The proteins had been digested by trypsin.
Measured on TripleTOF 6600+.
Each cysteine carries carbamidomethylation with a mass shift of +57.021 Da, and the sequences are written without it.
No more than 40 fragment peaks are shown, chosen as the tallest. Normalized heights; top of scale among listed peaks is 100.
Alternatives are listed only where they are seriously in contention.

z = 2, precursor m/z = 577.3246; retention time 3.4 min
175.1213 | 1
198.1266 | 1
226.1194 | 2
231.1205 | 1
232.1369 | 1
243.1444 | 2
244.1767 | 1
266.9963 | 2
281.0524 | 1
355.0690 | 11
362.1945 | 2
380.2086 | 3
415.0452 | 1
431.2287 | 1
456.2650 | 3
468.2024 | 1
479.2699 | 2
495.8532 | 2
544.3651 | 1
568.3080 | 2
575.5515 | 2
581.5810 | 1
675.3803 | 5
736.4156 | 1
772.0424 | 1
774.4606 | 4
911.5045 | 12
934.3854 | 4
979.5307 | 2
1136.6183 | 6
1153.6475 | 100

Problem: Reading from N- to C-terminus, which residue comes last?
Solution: Arginine, i.e. R.

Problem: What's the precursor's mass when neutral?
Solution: 1152.635 Da, calculated as (m/z − 1.00728) × 2.

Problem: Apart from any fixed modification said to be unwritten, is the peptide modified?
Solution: No reportable modification.

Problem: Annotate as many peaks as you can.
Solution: 175.12 = y1; 675.38 = y6; 774.46 = y7; 911.50 = y8; 456.27 = y8 2+; 243.14 = b2; 380.21 = b3; 479.27 = b4; 736.42 = b7; 979.53 = b9; 226.12 = b2-NH3; 362.19 = b3-H2O; 1153.65 = precursor

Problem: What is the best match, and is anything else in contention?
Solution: NKHVSAVKDR, very strong, 99%

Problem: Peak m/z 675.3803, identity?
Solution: m/z 675.3803 represents y6, namely the last 6 residues (SAVKDR), charge 1+.

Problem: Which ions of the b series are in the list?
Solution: b2, b3, b4, b7 and b9.

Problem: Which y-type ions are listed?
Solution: y1, y6, y7 and y8.

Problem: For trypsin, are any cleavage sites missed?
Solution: Yes, 2; the enzyme did not cut after K2 and K8.